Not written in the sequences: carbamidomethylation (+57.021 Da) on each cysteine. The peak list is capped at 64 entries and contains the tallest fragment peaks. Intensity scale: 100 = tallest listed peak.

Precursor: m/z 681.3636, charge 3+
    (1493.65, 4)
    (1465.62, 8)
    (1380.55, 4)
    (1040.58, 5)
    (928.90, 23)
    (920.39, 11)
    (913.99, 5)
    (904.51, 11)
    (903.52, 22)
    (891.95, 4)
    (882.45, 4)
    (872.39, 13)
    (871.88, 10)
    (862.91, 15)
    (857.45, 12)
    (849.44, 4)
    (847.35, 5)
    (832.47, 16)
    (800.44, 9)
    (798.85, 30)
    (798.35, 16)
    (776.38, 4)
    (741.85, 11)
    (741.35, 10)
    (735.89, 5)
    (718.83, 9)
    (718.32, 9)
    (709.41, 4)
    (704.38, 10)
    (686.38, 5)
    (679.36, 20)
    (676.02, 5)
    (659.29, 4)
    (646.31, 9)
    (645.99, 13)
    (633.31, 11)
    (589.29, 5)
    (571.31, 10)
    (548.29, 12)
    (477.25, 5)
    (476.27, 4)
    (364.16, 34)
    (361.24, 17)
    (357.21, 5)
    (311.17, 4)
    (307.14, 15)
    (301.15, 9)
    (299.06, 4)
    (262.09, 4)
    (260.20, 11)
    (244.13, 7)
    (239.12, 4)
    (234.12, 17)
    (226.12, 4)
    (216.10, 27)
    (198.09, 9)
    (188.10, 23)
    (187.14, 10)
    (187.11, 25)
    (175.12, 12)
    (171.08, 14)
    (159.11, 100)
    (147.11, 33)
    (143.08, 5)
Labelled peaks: 147.11 [y1] | 188.10 [a2] | 198.09 [b2-H2O] | 216.10 [b2] | 260.20 [y2] | 311.17 [b3-H2O] | 357.21 [internal-LDK] | 361.24 [y3] | 476.27 [y4] | 571.31 [y10++] | 679.36 [y12++] | 686.38 [y6-H2O] | 704.38 [y6] | 735.89 [y13++] | 832.47 [y7] | 857.45 [y15++] | 891.95 [b16++] | 903.52 [y8] | 913.99 [y16++] | 1040.58 [y9]
First choice: NTLDKISETHAKVEDTLK 0.99
Modified residues: none; Formula: C87H148N24O32; Calculated monoisotopic mass: 2041.0691 Da; Mass error: -0.1 ppm; Matched intensity: 31%; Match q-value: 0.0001; Measured neutral mass: 2041.069 Da; Order not shown by the fragments: N1-T2, D4-K5, S7-E8, V13-E14
Apparently also in the isolation window: SVNFCEEDRQTEALGCK/3 at m/z 681.63, with 187.11 [b2] | 301.15 [b3] | 307.14 [y2] | 364.16 [y3] | 477.25 [y4] | 548.29 [y5]

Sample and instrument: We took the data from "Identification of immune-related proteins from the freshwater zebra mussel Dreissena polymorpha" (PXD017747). The sample was prepared from Dreissena polymorpha. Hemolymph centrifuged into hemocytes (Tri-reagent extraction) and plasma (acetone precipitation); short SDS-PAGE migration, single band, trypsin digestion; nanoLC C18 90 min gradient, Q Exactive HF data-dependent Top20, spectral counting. Enzymatic digestion was performed using trypsin. Instrument of acquisition: Q Exactive HF.